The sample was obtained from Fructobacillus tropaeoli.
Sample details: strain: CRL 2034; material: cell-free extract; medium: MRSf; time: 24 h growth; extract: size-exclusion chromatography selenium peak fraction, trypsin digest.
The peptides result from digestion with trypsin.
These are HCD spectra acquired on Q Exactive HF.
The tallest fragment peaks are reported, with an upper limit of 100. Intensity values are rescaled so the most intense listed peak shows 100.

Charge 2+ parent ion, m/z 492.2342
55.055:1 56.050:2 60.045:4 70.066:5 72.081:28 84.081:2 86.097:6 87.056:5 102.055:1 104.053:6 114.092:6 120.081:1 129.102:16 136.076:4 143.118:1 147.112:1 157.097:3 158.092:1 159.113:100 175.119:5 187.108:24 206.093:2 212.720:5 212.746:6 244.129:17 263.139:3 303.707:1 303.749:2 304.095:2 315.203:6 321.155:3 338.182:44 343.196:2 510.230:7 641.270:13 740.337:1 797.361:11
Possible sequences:
* SVGVMGDYR (confidence 99%)
Modified residues: none
Chemical formula: C41H66N12O14S
Precursor mass error: -0.4 ppm
Intensity explained: 86%
Precursor neutral mass: 982.454 Da
Order taken from the database: S1-V2, G6-D7
Fragment ions: 60.045 a1; 72.081 immonium V; 104.053 immonium M; 129.102 internal VG-CO; 136.076 immonium Y; 157.097 internal VG; 158.092 y1-NH3; 159.113 a2; 175.119 y1; 187.108 b2; 244.129 b3; 304.095 internal MGD; 315.203 a4; 321.155 y2-NH3; 338.182 y2; 343.196 b4; 510.230 y4; 641.270 y5; 740.337 y6; 797.361 y7